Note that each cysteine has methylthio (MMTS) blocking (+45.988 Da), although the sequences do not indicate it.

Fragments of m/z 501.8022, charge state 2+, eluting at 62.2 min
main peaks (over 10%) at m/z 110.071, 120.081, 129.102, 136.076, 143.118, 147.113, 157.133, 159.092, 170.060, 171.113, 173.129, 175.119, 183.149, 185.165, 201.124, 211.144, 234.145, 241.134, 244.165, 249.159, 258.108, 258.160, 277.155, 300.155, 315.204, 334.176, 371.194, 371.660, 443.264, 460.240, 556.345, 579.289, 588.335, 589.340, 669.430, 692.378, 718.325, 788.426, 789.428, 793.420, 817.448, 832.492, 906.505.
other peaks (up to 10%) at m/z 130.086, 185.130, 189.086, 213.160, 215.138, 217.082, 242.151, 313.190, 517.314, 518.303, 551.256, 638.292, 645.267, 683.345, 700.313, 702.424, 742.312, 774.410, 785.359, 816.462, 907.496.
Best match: GIYIIQAPK (confidence 0.99)
Modifications: none
Formula: C48H79N11O12
Precursor error: -1.1 ppm
Matched intensity: 38%
Cleavages seen: 7 of 8
Neutral mass: 1001.590 Da
Peak labels: 129.102: y1-18 | 130.086: y1-17 | 136.076: immonium Y | 143.118: a2 | 147.113: y1 | 171.113: b2 | 244.165: y2 | 313.190: int. IQA | 315.204: y3 | 334.176: b3 | 443.264: y4 | 556.345: y5 | 669.430: y6 | 832.492: y7

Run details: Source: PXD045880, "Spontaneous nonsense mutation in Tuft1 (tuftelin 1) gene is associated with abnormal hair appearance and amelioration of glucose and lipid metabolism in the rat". The sample was taken from Rattus norvegicus. Experimental condition: strain: BXH6 recombinant inbred; material: liver; genotype: wild type. The sample was digested using trypsin. Instrument: Orbitrap Exploris 480; fragmentation: HCD.